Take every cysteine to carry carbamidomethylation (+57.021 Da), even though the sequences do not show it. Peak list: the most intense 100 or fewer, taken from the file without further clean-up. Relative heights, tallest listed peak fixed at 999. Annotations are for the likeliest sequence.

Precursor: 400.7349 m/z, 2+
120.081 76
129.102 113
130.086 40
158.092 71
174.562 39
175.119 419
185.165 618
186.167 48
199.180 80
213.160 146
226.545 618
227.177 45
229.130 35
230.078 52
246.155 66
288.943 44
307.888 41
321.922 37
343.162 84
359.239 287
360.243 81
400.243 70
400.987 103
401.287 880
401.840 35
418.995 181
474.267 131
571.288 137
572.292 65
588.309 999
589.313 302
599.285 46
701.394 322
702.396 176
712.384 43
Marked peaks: y5 = 588.309; a2 = 185.165; y1 = 175.119; y6 = 701.394; y5 M+1 = 589.313; y3 = 359.239; y6 M+1 = 702.396; b2 = 213.160; y5-NH3 = 571.288; y4 = 474.267; internal LND = 343.162; y3 M+1 = 360.243; y1-NH3 = 158.092; y2 = 246.155; y5-NH3 M+1 = 572.292; internal ND = 230.078; a2 M+1 = 186.167; y2-NH3 = 229.130
Interpretation: VLNDLAR
Est. probability: 0.99
Formula: C34H61N11O11
Calculated mass: 799.4552 Da
Mass error: +0.1 ppm
Explained intensity: 62%
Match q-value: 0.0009
Protein: DIS3-like exonuclease 2 (FOMPIDRAFT_49092, S8G070)
Measured neutral mass: 799.455 Da

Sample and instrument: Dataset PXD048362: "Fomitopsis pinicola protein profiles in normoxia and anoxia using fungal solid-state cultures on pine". The sample was obtained from Fomitopsis pinicola. Digestion enzyme: trypsin. These spectra were measured on Orbitrap Exploris 480.